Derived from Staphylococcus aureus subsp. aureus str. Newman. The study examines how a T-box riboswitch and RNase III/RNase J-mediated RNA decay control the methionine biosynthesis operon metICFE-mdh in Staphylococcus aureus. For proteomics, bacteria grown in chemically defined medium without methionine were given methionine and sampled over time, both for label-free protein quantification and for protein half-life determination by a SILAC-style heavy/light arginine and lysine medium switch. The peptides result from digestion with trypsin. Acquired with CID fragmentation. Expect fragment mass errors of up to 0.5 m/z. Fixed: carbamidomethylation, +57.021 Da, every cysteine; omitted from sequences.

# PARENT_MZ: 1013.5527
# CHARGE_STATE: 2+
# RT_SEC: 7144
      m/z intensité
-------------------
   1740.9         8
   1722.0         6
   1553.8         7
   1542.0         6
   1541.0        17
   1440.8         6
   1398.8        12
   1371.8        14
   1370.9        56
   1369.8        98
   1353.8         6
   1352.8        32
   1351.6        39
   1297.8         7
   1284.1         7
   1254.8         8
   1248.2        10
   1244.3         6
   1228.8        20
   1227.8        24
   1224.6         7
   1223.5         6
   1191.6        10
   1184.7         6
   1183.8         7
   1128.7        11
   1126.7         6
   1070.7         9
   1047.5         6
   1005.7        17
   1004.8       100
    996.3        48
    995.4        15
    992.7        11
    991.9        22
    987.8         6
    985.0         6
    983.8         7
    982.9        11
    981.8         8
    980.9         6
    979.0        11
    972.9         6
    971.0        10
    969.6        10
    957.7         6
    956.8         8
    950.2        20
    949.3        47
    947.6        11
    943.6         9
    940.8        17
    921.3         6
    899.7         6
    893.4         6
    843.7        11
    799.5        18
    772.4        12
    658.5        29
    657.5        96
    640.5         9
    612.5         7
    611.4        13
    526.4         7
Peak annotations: 657.5 -> y_6 | 772.4 -> y_7 | 843.7 -> y_8 | 956.8 -> y_9 | 1128.7 -> y_11 | 1227.8 -> y_12 | 1541.0 -> y_15 | 1740.9 -> y_17 | 949.3 -> y_18^2 | 799.5 -> b_7 | 1070.7 -> b_10 | 1183.8 -> b_11 | 1254.8 -> b_12 | 1369.8 -> b_13 | 1440.8 -> b_14 | 1553.8 -> b_15 | 640.5 -> y_6-NH3 | 1722.0 -> b_17-NH3 | 1004.8 -> p-H2O^2 | 658.5 -> y_6 isotope | 1184.7 -> b_11 isotope | 1228.8 -> y_12 isotope | 1370.9 -> b_13 isotope | 1542.0 -> y_15 isotope
Proposed sequence: ERLSPSEVTAIADALGQLR, 99%
PTMs: none | Error: +2.7 ppm | Matched intensity: 57% | Bonds covered: 11 of 18 | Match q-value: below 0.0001 | Source protein: UPF0435 protein SAV1880 (SAV1880, Q99T01) | Measured neutral mass: 2025.091 Da | Order not fixed by the main ion series: L3-S4, P5-E7, T9-A10, G16-R19